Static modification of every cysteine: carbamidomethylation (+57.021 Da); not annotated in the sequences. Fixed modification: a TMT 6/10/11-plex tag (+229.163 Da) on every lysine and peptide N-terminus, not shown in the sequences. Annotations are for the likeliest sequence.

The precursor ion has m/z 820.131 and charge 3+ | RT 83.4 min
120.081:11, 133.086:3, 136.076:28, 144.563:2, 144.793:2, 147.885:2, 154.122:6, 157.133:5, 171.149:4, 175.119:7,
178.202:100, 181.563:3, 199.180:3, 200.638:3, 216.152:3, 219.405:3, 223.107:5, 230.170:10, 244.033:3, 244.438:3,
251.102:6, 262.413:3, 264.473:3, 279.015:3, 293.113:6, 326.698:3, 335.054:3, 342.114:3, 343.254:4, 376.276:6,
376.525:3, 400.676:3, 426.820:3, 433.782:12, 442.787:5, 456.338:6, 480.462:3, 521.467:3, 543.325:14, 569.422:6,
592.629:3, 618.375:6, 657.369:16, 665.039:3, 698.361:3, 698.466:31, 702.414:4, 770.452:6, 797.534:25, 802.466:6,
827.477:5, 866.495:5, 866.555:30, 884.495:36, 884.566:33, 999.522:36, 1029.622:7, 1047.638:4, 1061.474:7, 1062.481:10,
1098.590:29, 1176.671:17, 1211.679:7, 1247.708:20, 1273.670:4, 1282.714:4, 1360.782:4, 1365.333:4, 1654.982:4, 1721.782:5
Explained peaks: 136.076 = Y immonium, 175.119 = y1, 223.107 = internal SY-CO, 230.170 = intact tag, 251.102 = internal SY, 293.113 = internal YE, 343.254 = b1, 456.338 = b2, 543.325 = y5, 569.422 = b3, 657.369 = y6, 698.466 = b4, 770.452 = y7, 797.534 = b5, 827.477 = y8, 866.555 = b6-H2O, 884.495 = y9, 884.566 = b6, 999.522 = y10, 1029.622 = b7-H2O, 1047.638 = b7, 1098.590 = y11, 1176.671 = b8, 1211.679 = y12, 1247.708 = b9, 1282.714 = y13, 1360.782 = b10
Peptide call: LLLEVSYEAIVDGGINPASLR
Match confidence: very strong, 99%
Runners-up: n/a
Elemental formula: C108[13C]4H185N26[15N]O34
Protein: Fatty acid synthase (Fasn, P19096)
Location: 81-101
Taxon: Mus musculus
Order taken from the database: P17-L20

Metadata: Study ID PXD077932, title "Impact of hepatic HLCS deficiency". Sample organism: Mus musculus. Experimental condition: run type: fraction series; material: liver; genotype: Hlcs floxed; time: 24 h fasted; tmt mix: eGFP-injected control and iCre-injected Hlcs liver knockout; fraction: 11. The protease used was trypsin. The instrument was Orbitrap Fusion Lumos, and the fragmentation method was HCD.